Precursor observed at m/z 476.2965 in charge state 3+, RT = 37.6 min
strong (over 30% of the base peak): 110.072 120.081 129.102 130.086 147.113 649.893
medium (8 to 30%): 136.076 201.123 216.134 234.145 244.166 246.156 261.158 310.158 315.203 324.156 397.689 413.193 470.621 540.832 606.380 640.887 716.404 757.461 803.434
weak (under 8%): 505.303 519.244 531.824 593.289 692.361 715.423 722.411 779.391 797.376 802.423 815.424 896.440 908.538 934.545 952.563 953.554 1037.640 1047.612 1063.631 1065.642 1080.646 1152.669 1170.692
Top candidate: KSQVRLPLGTLSK
Estimated confidence: 99%
Modifications: none
Molecular formula: C63H115N19O18
Error: +0.6 ppm
Matched intensity: 44%
Cleavages seen: 7 of 12
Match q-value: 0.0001
Protein: mRNA cap guanine-N(7) methyltransferase (Rnmt, Q9D0L8)
Position in protein: 435-447
Protein's organism: Mus musculus
Order not shown by the fragments: Q3-L6, P7-L8, G9-T10
Assigned peaks: y1-H2O = 129.102 | y1-NH3 = 130.086 | y1 = 147.113 | b2 = 216.134 | y2 = 234.145 | prec-NH3³⁺ = 470.621 | y5 = 505.303 | b10-H2O²⁺ = 531.824 | b10²⁺ = 540.832 | y11²⁺ = 606.380 | b12²⁺ = 640.887 | y12²⁺ = 649.893 | y7 = 715.423 | b10-NH3 = 1063.631 | b10 = 1080.646

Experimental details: The sample comes from Mus musculus. The study asks how the Xist-binding protein SPEN mediates gene silencing during X-chromosome loss of activity in mouse embryos and embryonic stem cells. Proteomics after GFP-trap pull-down from nuclear extracts was used to identify protein partners of SPEN's SPOC domain. Sample details: material: nuclear extract; extract: GFP-trap immunoprecipitate. The digest was prepared with trypsin. Recorded with HCD fragmentation (instrument: Q Exactive HF-X).